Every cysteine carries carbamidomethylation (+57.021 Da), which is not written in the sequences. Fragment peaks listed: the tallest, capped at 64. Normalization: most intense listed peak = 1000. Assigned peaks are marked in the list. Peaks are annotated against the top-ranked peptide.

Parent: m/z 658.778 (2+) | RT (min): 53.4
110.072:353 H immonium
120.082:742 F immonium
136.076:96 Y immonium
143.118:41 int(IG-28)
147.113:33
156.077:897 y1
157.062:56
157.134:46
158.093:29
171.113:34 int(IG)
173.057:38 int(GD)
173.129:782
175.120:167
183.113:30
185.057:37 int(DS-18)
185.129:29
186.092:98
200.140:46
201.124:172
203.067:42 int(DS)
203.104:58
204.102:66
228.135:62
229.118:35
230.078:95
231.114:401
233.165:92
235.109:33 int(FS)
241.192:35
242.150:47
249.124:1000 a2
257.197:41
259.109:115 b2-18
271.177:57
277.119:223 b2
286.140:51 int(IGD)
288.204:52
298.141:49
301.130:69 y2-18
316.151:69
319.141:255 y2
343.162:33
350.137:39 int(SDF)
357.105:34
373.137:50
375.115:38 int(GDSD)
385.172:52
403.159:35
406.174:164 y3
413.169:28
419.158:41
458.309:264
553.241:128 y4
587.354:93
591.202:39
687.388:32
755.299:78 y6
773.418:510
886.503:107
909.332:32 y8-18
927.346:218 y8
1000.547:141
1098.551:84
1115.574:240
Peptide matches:
1. EFIGDSDFSYH 0.99
Modified residues: none
Theoretical neutral mass: 1315.5357 Da
Matched intensity: 52%
Bonds covered: 7 of 10
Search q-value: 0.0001
Observed mass: 1315.541 Da
Order not shown by the fragments: E1-F2, G4-D5, S6-D7
Likely interfering peptide: SLDNLDAEGIIR, 2+, precursor 658.35. Ions: 175.120 [y1], 201.124 [b2], 288.204 [y2], 316.151 [b3], 458.309 [y4], 587.354 [y5], 773.418 [y7], 886.503 [y8], 1000.547 [y9], 1115.574 [y10]

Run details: Sample conditions: organism: Treponema sp. T19; material: cell pellet. The sample was digested using trypsin. Instrument | Q Exactive.